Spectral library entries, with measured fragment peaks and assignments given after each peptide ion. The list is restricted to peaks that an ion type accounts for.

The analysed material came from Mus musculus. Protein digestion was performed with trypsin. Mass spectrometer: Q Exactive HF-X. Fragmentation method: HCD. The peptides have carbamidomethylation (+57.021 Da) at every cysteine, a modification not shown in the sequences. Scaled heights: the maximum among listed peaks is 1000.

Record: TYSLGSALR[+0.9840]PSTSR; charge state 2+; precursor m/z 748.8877
136.076 ... 157 "Imm-Y"; 175.120 ... 179 "y1"; 237.124 ... 560 "a2"; 265.118 ... 317 "b2"; 334.140 ... 307 "b3-H2O"; 352.151 ... 169 "b3"
547.285 ... 1000 "y5"; 662.323 ... 107 "b7-H2O"; 704.366 ... 233 "y6"; 817.455 ... 255 "y7"; 888.492 ... 179 "y8"; 975.533 ... 188 "y9"
1032.543 ... 502 "y10"; 1232.659 ... 184 "y12"
Assignment confidence: 90%